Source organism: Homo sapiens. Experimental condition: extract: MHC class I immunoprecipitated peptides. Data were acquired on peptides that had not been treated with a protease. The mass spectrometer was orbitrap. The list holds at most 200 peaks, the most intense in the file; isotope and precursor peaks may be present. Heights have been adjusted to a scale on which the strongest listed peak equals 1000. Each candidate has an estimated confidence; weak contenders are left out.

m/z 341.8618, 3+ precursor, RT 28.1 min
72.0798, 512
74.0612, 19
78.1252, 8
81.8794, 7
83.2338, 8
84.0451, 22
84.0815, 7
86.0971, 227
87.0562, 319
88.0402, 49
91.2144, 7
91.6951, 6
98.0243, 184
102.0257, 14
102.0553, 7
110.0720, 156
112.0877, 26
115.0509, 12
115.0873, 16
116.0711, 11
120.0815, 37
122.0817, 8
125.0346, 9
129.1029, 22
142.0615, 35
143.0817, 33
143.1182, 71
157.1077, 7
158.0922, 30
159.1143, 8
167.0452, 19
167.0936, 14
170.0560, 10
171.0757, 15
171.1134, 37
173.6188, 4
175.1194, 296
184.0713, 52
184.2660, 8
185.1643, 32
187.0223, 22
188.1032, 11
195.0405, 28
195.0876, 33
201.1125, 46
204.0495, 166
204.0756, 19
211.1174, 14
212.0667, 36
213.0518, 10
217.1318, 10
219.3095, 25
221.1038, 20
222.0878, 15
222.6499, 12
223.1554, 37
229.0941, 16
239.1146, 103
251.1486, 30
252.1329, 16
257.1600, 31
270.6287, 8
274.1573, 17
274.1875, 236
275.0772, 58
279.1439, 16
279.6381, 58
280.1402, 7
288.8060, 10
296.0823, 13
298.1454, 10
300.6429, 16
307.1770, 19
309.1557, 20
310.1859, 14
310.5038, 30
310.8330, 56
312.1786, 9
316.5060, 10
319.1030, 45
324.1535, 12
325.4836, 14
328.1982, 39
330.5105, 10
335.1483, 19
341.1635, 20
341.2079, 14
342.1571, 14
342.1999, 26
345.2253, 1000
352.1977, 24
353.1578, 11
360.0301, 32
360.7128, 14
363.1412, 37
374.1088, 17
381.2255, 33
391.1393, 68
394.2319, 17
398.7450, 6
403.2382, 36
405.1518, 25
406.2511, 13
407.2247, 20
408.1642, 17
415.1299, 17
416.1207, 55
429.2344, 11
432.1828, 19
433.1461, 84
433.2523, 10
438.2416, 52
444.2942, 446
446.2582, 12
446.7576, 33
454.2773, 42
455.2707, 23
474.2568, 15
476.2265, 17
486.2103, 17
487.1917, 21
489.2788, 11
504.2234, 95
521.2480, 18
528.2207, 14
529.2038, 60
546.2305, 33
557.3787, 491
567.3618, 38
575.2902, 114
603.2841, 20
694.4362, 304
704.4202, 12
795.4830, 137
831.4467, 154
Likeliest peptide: NNTHIVAVR (confident)
Modifications: none
Monoisotopic mass: 1022.5621 Da
Share of listed intensity explained: 65%
From protein: RING-type E3 ubiquitin-protein ligase PPIL2 (PPIL2, Q13356)
Taxon: Homo sapiens
Measured neutral mass: 1022.564 Da
Residues the ladder does not order: none
Peak assignments:
72.0798	immonium V
74.0612	immonium T
86.0971	immonium L/I
87.0562	a1
110.0720	immonium H
112.0877	immonium R-NH3
143.1182	internal VA-CO
157.1077	y1-H2O
158.0922	y1-NH3
171.1134	internal VA
175.1194	y1
211.1174	internal TH-CO
212.0667	b2-NH3
221.1038	internal TH-H2O
222.6499	y4++
223.1554	internal HI-CO
229.0941	b2
239.1146	internal TH
251.1486	internal HI
257.1600	y2-NH3
274.1875	y2
328.1982	y3-NH3
335.1483	internal NTH-H2O
345.2253	y3
352.1977	internal THI
353.1578	internal NTH
444.2942	y4
446.2582	y8-H2O++
446.7576	y8-NH3++
455.2707	y8++
557.3787	y5
694.4362	y6
795.4830	y7
831.4467	b8-H2O